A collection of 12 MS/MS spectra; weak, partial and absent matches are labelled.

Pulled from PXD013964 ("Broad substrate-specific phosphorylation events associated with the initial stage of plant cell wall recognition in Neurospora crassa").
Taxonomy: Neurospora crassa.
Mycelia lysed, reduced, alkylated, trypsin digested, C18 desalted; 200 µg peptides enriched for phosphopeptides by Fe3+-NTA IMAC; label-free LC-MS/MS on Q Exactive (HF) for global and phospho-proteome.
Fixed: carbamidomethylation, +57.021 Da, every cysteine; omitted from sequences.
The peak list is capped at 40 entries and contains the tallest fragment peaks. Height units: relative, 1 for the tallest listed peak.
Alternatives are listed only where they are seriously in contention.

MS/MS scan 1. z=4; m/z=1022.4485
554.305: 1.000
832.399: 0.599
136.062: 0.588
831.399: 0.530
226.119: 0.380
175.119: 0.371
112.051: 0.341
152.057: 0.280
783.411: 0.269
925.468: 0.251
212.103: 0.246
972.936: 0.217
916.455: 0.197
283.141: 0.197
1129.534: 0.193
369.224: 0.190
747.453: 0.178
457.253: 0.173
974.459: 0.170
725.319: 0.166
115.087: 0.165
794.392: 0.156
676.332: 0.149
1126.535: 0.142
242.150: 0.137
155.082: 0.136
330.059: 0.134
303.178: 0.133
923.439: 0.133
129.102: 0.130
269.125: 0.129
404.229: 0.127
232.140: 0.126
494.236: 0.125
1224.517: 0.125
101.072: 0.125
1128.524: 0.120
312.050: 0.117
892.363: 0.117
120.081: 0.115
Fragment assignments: nothing assigned
Candidate peptides: none found

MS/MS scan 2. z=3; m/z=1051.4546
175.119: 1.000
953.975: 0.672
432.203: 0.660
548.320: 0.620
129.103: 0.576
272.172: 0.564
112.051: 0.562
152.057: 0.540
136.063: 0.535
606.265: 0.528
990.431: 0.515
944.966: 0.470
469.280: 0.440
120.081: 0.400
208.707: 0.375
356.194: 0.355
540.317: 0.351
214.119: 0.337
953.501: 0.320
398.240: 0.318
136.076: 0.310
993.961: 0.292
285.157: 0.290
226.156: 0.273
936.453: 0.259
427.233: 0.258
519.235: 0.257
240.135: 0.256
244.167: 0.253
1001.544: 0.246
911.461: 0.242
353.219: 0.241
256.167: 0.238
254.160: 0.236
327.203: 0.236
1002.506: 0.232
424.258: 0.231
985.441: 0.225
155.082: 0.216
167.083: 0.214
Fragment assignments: nothing assigned
Candidate peptides: no peptide assigned

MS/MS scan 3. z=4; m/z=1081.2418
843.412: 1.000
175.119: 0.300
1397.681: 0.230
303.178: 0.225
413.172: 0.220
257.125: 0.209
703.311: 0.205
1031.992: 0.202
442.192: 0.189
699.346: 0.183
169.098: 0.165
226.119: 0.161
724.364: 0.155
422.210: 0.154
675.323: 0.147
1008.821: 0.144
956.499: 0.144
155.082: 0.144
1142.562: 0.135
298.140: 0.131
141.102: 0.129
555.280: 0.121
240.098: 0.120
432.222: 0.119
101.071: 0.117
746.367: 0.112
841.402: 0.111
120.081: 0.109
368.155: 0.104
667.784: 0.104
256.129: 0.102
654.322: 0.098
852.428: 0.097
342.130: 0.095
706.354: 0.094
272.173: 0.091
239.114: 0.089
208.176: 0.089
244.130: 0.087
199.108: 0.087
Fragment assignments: nothing assigned
Candidate peptides: unknown

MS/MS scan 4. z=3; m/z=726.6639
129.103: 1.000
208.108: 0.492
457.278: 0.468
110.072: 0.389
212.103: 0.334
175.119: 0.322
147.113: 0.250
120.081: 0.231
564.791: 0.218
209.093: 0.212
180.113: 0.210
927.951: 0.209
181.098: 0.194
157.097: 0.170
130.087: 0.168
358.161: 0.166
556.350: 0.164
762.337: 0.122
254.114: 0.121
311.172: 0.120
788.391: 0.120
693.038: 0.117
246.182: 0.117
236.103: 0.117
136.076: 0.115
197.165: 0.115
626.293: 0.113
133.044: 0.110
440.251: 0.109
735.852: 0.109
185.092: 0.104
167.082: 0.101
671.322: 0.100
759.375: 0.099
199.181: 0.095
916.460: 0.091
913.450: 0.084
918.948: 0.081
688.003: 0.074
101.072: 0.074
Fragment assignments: nothing assigned
Candidate peptides: not identified

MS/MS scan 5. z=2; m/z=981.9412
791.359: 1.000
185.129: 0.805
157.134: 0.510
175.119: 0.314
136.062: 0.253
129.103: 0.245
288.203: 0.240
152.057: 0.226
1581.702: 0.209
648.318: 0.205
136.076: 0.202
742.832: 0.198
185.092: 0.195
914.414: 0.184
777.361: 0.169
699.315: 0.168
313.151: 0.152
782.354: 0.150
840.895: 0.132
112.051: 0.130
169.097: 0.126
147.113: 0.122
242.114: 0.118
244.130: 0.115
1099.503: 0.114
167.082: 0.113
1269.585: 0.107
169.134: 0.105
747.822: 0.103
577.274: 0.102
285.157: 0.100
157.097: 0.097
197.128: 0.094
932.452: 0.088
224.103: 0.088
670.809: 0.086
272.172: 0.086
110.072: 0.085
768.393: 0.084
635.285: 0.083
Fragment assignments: 110.072 immonium H; 157.097 internal-PS-CO; 157.134 a2; 167.082 internal-PS-H2O; 169.134 internal-VP-CO; 175.119 y1; 185.092 internal-PS; 185.129 b2; 197.128 internal-VP; 224.103 internal-PSG-H2O; 242.114 internal-PSG; 288.203 y2; 313.151 internal-PSGA; 577.274 y4; 635.285 y11-H3PO4++; 648.318 y5; 670.809 y12-H3PO4++; 699.315 y13-H3PO4++; 742.832 y14-H3PO4++; 777.361 y6; 791.359 y15-H3PO4++; 840.895 y16-H3PO4++; 914.414 y7; 1099.503 y9; 1269.585 y11-H3PO4; 1581.702 y15-H3PO4
Candidate peptides:
1. AIVPSGAS(+79.97)TGQHEACELR | 70%
2. AIVPSGAST(+79.97)GQHEACELR | 30%
The site of the modification is ambiguous.

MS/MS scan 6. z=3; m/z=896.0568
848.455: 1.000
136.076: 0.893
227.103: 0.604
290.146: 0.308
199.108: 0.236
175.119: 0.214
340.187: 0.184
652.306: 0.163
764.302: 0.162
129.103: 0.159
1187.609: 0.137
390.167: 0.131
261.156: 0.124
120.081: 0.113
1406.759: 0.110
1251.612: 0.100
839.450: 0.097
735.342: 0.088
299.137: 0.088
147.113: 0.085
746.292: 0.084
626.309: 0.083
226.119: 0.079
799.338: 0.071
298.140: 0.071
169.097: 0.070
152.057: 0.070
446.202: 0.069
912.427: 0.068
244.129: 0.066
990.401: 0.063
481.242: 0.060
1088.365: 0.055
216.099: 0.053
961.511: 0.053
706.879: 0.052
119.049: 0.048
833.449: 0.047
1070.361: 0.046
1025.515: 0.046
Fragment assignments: 120.081 immonium F; 129.103 y1-H2O; 136.076 immonium Y; 147.113 y1; 216.099 b2; 244.129 y2-NH3; 261.156 y2; 298.140 y5++; 299.137 b3-H2O; 340.187 internal-PEL; 390.167 internal-PEY; 446.202 b4-H2O; 481.242 y4; 626.309 y11++; 652.306 y6; 735.342 y7-CH4SO; 764.302 b7-H3PO4; 799.338 y7; 912.427 y8; 961.511 y9-CH4SO; 990.401 b9-H3PO4; 1025.515 y9; 1070.361 b9-H2O; 1088.365 b9; 1187.609 y11-CH4SO; 1251.612 y11
Candidate peptides:
1. TNTFCGT(+79.97)PEYLAPELLM(+15.99)GNGYNK | 75%
2. TNT(+79.97)FCGTPEYLAPELLM(+15.99)GNGYNK | 15%
The site of the modification is ambiguous.

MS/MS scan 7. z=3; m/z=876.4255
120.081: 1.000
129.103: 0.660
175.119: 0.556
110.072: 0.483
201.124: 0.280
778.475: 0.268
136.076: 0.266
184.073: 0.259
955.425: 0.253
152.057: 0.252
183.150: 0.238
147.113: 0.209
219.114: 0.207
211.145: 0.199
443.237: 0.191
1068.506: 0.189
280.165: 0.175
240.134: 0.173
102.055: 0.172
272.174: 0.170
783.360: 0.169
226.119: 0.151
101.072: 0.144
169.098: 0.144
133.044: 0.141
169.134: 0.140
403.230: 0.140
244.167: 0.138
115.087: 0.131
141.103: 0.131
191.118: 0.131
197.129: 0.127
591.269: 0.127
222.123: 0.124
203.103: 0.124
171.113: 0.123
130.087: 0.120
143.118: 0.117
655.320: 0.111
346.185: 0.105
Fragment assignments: nothing assigned
Candidate peptides: unknown

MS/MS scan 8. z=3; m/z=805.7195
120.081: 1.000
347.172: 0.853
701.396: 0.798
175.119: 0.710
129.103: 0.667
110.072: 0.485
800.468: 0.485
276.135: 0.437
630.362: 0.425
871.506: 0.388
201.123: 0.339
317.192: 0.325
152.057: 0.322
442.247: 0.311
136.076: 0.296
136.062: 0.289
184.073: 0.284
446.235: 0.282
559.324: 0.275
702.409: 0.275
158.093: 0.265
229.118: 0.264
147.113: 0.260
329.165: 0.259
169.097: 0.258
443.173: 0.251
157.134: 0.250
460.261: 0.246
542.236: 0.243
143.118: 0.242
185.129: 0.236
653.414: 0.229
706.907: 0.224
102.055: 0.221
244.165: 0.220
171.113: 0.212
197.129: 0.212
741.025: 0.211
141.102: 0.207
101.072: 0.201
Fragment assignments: 101.072 a1; 102.055 immonium E; 120.081 immonium F; 141.102 internal-PA-CO; 143.118 internal-AV-CO; 157.134 internal-AI-CO; 158.093 y1-NH3; 169.097 internal-PA; 171.113 internal-AV; 175.119 y1; 185.129 internal-AI; 201.123 internal-VT; 276.135 b2; 317.192 y3; 329.165 b3-H2O; 347.172 b3; 442.247 b4-H2O; 443.173 internal-PACN; 446.235 y4; 460.261 b4; 542.236 internal-PACNV; 559.324 y5; 630.362 y6; 701.396 y7; 702.409 y7 13C; 800.468 y8; 871.506 y9
Candidate peptides:
1. QFAIPACNVTS(+79.97)SSTAVAALEAAR | 30%
2. QFAIPACNVTSS(+79.97)STAVAALEAAR | 25%
3. QFAIPACNVTSSS(+79.97)TAVAALEAAR | 20%
4. QFAIPACNVT(+79.97)SSSTAVAALEAAR | 20%
The site of the modification is ambiguous.

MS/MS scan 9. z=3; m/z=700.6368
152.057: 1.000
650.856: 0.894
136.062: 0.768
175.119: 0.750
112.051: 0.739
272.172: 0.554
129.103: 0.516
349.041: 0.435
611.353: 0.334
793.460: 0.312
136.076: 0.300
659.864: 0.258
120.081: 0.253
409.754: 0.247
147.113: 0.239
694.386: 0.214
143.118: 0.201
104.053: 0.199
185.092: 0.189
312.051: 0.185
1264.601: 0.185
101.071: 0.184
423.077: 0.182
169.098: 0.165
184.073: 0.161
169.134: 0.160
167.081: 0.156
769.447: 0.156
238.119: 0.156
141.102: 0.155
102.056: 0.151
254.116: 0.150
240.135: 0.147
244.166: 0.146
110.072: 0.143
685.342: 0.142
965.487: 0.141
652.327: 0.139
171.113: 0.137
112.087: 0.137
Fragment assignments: nothing assigned
Candidate peptides: not identified

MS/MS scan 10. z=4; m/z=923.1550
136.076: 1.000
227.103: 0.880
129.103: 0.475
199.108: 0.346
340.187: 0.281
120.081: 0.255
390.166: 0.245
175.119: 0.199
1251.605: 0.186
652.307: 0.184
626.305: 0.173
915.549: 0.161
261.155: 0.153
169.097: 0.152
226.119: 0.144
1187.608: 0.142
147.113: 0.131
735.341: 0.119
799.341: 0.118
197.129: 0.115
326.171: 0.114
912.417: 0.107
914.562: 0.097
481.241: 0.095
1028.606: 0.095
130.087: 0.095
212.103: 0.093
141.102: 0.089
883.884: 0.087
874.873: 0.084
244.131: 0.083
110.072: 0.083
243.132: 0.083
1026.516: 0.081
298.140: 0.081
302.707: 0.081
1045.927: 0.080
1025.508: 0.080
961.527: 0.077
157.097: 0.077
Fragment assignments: nothing assigned
Candidate peptides: no peptide assigned

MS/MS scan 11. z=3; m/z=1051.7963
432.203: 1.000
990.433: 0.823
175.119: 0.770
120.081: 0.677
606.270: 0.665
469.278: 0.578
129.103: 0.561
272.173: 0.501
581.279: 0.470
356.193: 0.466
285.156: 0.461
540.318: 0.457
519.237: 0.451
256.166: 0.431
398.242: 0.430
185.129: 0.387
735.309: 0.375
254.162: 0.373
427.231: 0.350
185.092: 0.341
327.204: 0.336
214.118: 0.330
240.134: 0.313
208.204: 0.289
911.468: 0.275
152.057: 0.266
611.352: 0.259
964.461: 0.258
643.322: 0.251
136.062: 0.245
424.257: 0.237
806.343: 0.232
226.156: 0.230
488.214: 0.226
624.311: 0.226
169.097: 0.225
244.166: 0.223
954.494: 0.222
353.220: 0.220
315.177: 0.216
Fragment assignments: nothing assigned
Candidate peptides: no peptide assigned

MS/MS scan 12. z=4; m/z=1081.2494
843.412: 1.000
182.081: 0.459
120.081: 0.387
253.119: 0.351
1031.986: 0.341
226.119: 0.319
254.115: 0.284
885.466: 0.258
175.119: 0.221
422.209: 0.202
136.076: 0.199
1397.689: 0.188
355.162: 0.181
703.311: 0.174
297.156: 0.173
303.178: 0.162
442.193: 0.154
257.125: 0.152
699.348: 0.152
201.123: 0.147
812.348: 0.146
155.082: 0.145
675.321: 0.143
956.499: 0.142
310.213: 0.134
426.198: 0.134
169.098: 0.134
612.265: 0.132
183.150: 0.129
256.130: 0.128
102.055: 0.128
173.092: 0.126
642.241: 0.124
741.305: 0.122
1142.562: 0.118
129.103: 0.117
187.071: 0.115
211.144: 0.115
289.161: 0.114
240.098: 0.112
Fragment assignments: nothing assigned
Candidate peptides: no reliable match